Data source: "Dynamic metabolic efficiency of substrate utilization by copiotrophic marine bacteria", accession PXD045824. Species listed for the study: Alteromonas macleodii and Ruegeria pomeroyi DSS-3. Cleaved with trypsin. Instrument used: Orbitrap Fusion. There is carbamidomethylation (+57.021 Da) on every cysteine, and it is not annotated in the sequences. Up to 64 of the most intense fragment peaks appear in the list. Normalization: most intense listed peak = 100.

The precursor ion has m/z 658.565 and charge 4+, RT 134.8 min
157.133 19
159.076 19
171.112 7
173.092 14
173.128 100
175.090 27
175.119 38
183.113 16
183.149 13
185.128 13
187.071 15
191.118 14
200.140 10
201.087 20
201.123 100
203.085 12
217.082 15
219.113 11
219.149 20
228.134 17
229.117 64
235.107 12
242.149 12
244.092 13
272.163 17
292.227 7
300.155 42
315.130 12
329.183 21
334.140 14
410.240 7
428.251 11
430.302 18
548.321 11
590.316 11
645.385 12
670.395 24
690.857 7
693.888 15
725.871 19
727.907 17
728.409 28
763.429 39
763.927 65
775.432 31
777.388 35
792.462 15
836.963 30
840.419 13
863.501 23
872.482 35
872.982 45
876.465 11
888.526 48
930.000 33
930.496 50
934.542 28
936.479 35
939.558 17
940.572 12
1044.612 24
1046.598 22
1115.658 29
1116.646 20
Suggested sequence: AMTDFASASAEVAAENMAAFAEVAKK
Assignment confidence: fairly high
Close rivals: none
Molecular formula: C113H179N29O39S2; Monoisotopic mass: 2630.2356 Da; Intensity explained: 11%; Bonds covered: 7 of 25; Protein's organism: Ruegeria pomeroyi; Measured neutral mass: 2630.231 Da; Order not shown by the fragments: A1-M2, T3-V12, A13-E15, N16-M17, A21-K26
Assigned peaks: 175.090 -> a2+, 203.085 -> b2+, 590.316 -> y11++, 645.385 -> y6+, 725.871 -> y14++, 775.432 -> y7-NH3+, 792.462 -> y7+, 863.501 -> y8+, 934.542 -> y9+